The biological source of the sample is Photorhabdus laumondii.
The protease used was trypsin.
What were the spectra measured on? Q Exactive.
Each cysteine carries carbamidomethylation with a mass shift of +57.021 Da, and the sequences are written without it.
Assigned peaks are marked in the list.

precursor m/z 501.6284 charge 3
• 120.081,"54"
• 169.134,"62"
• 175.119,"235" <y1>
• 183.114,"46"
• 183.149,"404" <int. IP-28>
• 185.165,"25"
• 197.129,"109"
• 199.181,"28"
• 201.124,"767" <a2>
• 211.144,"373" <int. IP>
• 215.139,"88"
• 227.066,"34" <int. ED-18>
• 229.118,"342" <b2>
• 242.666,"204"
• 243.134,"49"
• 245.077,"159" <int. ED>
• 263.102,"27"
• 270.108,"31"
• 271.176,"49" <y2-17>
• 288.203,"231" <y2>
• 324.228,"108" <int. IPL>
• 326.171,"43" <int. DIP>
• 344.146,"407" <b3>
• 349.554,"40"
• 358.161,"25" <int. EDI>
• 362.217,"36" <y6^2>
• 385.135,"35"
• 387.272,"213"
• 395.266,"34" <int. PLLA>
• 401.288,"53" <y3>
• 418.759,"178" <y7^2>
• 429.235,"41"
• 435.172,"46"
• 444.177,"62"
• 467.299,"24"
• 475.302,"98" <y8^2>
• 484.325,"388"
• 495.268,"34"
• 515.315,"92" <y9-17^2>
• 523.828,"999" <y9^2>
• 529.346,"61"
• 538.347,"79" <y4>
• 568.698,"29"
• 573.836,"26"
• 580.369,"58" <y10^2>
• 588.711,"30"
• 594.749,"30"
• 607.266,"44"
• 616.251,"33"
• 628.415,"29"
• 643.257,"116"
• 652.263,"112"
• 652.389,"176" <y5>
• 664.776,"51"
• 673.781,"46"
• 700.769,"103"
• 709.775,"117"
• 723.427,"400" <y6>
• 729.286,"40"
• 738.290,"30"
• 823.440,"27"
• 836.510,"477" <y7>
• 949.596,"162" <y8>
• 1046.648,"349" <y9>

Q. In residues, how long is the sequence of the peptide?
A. 13 amino acid residues.

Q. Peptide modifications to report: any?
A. No, none.

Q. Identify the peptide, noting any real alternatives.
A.
  VEDIPLLANHLLR | 0.99

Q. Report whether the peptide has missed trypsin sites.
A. Missed sites: 0.

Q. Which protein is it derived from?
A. Two-component system response regulator GlrR (glrR, A0A6L9JU75), residues 312 to 324.